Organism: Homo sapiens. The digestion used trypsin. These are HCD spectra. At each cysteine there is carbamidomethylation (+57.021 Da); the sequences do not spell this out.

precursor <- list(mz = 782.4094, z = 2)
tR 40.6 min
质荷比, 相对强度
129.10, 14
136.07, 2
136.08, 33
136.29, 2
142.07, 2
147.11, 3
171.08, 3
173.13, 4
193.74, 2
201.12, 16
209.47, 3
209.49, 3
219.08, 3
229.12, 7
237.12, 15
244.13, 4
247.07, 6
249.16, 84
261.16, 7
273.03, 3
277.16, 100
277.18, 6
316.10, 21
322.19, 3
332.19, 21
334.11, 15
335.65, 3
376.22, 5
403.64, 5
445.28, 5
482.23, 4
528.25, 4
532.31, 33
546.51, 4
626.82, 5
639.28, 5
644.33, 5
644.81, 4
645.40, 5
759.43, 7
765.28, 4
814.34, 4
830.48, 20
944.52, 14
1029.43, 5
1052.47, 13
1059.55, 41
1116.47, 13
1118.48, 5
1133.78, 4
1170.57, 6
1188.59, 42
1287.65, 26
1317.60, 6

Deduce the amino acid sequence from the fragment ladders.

The neutral mass of the precursor (m/z 782.4094, 2+) is 1562.804 Da.

For the y series, read from the C-terminus and start from water plus a proton (19.018):
y1 147.11: +128.09 = K
y2 261.16: +114.05 = N
y3 332.19: +71.03 = A
y4 445.28: +113.09 = L/I
y5 532.31: +87.03 = S
y6 645.40: +113.09 = L/I
y7 759.43: +114.03 = N
y8 830.48: +71.05 = A
y9 944.52: +114.04 = N
y10 1059.55: +115.03 = perhaps D
y11 1188.59: +129.04 = E
y12 1287.65: +99.06 = V
Intact peptide (MH+) less the final y ion: 276.16 = a gap that may be L/I + Y (this step gives no order)

The b series goes from the N-terminus, and its starting value is a proton (1.007):
b2 277.16: +276.15 = a gap that may be L/I + Y (this step gives no order)
b3 376.22: +99.06 = V

Putting the steps together: [gap 276.15]VE[gap 115.03]NANLSLANK. This is not a full sequence. Mass does not tell L from I, so L stands for either.

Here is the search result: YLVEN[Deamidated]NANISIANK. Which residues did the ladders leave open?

YL accounts for the 276.15 gap (calc. 276.147).
N[Deamidated] accounts for the 115.03 gap (calc. 115.027).
Peptide mass: 1562.794 Da (calculated).

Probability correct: 95%
Interpreted peaks:
y_1-18	129.10
imm(Y)	136.08
y_1	147.11
internal-IS-28	173.13
internal-IS	201.12
internal-VE	229.12
y_2-17	244.13
a_2	249.16
y_2	261.16
b_2	277.16
y_3	332.19
b_3	376.22
y_4	445.28
y_5	532.31
y_12^2	644.33
y_6	645.40
y_7	759.43
y_8	830.48
y_9	944.52
y_10	1059.55
y_11-18	1170.57
y_11	1188.59
y_12	1287.65